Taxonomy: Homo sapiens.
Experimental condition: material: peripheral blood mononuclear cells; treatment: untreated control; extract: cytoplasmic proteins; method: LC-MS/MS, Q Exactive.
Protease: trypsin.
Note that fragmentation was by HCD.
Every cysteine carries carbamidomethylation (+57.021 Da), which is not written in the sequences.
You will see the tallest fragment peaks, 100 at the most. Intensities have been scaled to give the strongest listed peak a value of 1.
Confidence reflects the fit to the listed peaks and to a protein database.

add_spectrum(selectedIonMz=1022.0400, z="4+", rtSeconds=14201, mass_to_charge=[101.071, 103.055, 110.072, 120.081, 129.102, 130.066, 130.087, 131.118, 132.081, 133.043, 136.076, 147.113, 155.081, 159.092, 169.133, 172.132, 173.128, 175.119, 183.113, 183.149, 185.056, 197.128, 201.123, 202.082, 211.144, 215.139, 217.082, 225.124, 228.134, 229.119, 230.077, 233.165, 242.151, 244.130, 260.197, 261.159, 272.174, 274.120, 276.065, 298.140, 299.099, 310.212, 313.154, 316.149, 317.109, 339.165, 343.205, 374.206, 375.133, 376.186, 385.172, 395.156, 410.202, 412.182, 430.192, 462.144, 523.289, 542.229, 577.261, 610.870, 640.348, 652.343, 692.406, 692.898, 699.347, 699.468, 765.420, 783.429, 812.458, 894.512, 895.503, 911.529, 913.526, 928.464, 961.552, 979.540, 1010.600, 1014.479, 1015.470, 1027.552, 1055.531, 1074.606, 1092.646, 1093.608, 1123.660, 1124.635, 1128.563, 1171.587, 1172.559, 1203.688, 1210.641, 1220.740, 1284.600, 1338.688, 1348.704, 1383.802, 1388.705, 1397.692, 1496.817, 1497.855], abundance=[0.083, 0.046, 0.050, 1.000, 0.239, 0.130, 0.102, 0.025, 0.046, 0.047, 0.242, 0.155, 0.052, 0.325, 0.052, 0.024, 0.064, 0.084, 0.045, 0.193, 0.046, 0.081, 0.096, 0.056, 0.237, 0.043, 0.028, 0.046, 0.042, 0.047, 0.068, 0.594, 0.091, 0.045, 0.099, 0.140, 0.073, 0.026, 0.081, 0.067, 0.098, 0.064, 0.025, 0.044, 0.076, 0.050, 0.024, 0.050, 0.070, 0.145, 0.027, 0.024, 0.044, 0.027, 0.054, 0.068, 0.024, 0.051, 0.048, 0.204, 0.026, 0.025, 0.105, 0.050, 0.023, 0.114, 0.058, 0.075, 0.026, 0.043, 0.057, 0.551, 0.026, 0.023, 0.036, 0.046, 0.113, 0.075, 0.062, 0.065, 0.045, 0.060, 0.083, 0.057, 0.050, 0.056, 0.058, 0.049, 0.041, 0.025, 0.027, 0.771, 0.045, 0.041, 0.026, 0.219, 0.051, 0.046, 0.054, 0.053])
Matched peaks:
* 147.113 = y1
* 260.197 = y2
* 272.174 = y5++
* 911.529 = y8
* 1010.600 = y9
* 1220.740 = y11
* 610.870 = y11++
* 1383.802 = y12
* 692.406 = y12++
* 1348.704 = y23++
* 261.159 = b2
* 376.186 = b3
* 577.261 = b5
* 1388.705 = b12
* 129.102 = y1-H2O
* 130.087 = y1-NH3
* 894.512 = y8-NH3
* 233.165 = a2
* 155.081 = int(PG)
* 169.133 = int(VP-CO)
* 173.128 = int(SL-CO)
* 183.113 = int(SL-H2O)
* 183.149 = int(PL-CO)
* 197.128 = int(VP)
* 201.123 = int(SL)
* 202.082 = int(NS)
* 211.144 = int(PL)
* 217.082 = int(DT)
* 228.134 = int(LN)
* 229.119 = int(LD)
* 230.077 = int(DN)
* 242.151 = int(LQ)
* 276.065 = int(CD)
* 298.140 = int(SLD-H2O)
* 299.099 = int(DNS-H2O)
* 310.212 = int(PLV)
* 316.149 = int(SLD)
* 317.109 = int(DNS)
* 374.206 = int(LYP)
* 375.133 = int(VCD)
* 430.192 = int(LDNS)
* 462.144 = int(CDW)
* 640.348 = int(PPGFLQ)
* 652.343 = int(PDRSPV)
* 101.071 = imm Q
* 120.081 = imm F
* 133.043 = imm C(cam)
* 136.076 = imm Y
* 159.092 = imm W
Peptide call: FLDNSLDTVLNRPPGFLQVCDWLYPLVPDRSPVLK picked at isotope +1 (0.85)
Mods: only the fixed ones; Share of listed intensity explained: 75%; Order not fixed by the main ion series: F1-L2, N4-S5, L6-R12, P13-L23, P25-L26, P28-R30, S31-V33